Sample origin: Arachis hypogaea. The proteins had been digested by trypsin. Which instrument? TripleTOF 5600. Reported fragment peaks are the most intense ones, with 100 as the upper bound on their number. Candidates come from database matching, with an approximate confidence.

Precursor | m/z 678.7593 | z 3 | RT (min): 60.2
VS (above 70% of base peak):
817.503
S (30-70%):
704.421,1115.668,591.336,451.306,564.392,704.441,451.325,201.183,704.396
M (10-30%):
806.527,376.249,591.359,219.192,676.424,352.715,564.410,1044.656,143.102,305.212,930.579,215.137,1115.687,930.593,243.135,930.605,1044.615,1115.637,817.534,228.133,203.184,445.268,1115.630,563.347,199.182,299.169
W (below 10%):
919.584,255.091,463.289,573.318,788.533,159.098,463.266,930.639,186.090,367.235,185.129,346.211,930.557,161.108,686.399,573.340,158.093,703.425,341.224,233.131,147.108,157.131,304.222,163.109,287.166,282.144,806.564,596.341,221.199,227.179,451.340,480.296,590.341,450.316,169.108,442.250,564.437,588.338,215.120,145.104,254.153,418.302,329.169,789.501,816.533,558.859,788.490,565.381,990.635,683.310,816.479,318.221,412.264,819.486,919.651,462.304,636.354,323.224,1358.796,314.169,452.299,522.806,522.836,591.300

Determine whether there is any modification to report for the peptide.
Yes, it is modified: an iTRAQ 8-plex tag on the N-terminus and an iTRAQ 8-plex tag on K13.

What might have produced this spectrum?
1. [+304.2054]-ASQLLLNAIEILK[+304.2054] (prob. 99%)

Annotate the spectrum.
185.129 internal-AI
215.137 internal-IE-CO
228.133 internal-LN
243.135 internal-IE
299.169 internal-LNA
305.212 intact tag
314.169 internal-AIE
376.249 b1
445.268 b2-H2O
451.306 y5-H2O++
451.325 y1
463.289 b2
563.347 a3
564.410 y2
573.340 b3-H2O
591.336 b3
676.424 a4
704.421 b4
788.533 y4-H2O
789.501 y4-NH3
806.527 y4
817.503 b5
930.593 b6
990.635 y6
1044.656 b7
1115.668 b8

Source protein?
DNA-directed RNA polymerase RpoA/D/Rpb3-type domain-containing protein (Ahy_A04g020182, A0A444ZJ00), residues 284 to 296; it is shared, with other genes numbering 1.